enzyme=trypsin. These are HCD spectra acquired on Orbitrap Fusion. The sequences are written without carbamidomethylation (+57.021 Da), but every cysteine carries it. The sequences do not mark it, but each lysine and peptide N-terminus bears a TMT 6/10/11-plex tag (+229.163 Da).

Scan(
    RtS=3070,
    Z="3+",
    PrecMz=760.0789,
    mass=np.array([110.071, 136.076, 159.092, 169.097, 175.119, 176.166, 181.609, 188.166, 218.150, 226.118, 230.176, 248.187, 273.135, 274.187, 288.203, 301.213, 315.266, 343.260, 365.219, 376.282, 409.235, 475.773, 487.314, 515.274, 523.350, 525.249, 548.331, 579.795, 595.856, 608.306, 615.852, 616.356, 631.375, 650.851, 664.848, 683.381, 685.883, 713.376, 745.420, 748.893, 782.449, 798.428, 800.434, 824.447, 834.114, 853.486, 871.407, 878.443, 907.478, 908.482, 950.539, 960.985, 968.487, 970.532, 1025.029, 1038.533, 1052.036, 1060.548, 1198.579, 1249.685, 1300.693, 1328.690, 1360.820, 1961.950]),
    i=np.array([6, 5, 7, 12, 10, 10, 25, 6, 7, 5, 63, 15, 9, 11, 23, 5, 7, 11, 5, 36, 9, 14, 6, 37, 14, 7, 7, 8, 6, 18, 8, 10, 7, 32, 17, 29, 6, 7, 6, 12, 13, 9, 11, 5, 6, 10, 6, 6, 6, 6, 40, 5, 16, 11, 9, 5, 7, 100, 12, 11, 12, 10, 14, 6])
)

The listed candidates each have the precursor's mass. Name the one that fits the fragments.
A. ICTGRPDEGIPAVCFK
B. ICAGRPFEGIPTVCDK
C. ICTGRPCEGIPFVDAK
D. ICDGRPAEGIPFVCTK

It is A, ICTGRPDEGIPAVCFK. Matched b and y ions per candidate: 20 for A, 4 for B, 4 for C and 3 for D.

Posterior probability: 99%
Matched peaks: 169.097 = PA internal; 343.260 = b1; 376.282 = y1; 409.235 = b5 2+; 475.773 = y6 2+; 515.274 = b7 2+; 523.350 = y2; 579.795 = b8 2+; 608.306 = b9 2+; 664.848 = b10 2+; 683.381 = y3; 713.376 = b11 2+; 748.893 = b12 2+; 782.449 = y4; 798.428 = b13 2+; 800.434 = b5-NH3; 853.486 = y5; 878.443 = b14 2+; 950.539 = y6; 968.487 = y15 2+; 1198.579 = b9-NH3; 1249.685 = y9; 1300.693 = a10; 1328.690 = b10